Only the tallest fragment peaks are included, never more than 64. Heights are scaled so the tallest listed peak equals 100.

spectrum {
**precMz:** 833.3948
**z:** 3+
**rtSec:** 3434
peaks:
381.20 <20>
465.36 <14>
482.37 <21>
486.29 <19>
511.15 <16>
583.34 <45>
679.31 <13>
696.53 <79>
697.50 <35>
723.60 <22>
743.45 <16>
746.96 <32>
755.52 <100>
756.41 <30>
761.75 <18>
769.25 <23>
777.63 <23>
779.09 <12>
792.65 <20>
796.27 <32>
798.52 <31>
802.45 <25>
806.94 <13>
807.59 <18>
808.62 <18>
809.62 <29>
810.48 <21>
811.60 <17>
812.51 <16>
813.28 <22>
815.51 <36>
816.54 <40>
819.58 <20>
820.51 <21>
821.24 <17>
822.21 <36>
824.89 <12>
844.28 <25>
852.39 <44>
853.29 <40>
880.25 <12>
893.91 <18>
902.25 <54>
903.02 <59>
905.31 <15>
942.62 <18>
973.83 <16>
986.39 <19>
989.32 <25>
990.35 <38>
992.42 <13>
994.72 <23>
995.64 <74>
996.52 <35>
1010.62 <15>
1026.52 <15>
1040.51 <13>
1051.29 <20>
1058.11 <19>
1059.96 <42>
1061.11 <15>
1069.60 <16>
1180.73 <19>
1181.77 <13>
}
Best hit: C[+57.0215]GYEWVGHPGMDNGELLTLHGR
How sure: highly likely
Formula: C108H160N32O33S2 | Calculated monoisotopic mass: 2497.1267 Da | Precursor mass error: +14.3 ppm | Share of listed intensity explained: 36% | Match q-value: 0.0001
Assigned peaks:
482.37  y4
583.34  y5
696.53  y6
809.62  y7
995.64  y9
755.52  y14++
1059.96  y19++
381.20  b3
852.39  b7
465.36  y4-NH3
743.45  b13-H2O++
902.25  y17++ or b16++
697.50  y6 M+1
996.52  y9 M+1

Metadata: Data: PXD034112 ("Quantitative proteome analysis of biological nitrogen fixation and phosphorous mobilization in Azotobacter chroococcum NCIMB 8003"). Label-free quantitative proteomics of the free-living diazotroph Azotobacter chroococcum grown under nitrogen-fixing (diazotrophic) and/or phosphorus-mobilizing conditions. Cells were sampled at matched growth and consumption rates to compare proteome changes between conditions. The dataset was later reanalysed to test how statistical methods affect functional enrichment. The sample: organism: Azotobacter chroococcum; strain: NCIMB 8003; material: cells. Proteins were digested with trypsin. Instrument and fragmentation method: Orbitrap Fusion, CID. Fragment m/z values are accurate only to about 0.5.